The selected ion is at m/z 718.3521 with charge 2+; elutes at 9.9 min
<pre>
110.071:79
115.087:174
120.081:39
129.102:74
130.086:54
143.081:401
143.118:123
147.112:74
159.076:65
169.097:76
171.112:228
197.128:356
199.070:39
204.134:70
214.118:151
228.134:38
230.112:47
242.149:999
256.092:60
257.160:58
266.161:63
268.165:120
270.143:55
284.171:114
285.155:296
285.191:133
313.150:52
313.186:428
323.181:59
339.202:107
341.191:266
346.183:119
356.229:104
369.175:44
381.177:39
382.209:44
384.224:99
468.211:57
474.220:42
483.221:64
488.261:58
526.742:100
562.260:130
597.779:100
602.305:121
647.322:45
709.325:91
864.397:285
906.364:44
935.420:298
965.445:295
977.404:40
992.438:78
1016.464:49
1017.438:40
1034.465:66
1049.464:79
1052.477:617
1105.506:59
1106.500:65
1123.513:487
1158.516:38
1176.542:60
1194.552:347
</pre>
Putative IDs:
* AAVAASTFDNFH(cam)K (likely, 75%)
Measured neutral mass: 1434.690 Da
Identified fragments:
* 147.11 = y(1)+
* 341.19 = y(2)+
* 488.26 = y(3)+
* 602.31 = y(4)+
* 864.40 = y(6)+
* 965.45 = y(7)+
* 1052.48 = y(8)+
* 526.74 = y(8)++
* 1123.51 = y(9)+
* 562.26 = y(9)++
* 1194.55 = y(10)+
* 597.78 = y(10)++
* 143.08 = b(2)+
* 242.15 = b(3)+
* 313.19 = b(4)+
* 384.22 = b(5)+
* 129.10 = y(1)-H2O+
* 130.09 = y(1)-NH3+
* 323.18 = y(2)-H2O+
* 474.22 = y(7)-H2O++
* 1034.47 = y(8)-H2O+
* 1105.51 = y(9)-H2O+
* 1176.54 = y(10)-H2O+
* 115.09 = a(2)+
* 285.19 = a(4)+
* 356.23 = a(5)+
* 143.12 = AV-CO internal
* 159.08 = AS internal
* 171.11 = AV internal
* 230.11 = AAS internal
* 110.07 = imm(H)
* 120.08 = imm(F)
* 1106.50 = y(9)-H2O+ isotope

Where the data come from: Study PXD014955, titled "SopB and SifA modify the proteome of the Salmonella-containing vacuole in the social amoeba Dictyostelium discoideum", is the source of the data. Species in the dataset: Dictyostelium discoideum and Salmonella enterica subsp. enterica serovar Typhimurium str. 14028S. Recorded for this sample: fraction: gel slice 3. Digestion: trypsin. Instrument = Q Exactive; fragmentation = HCD.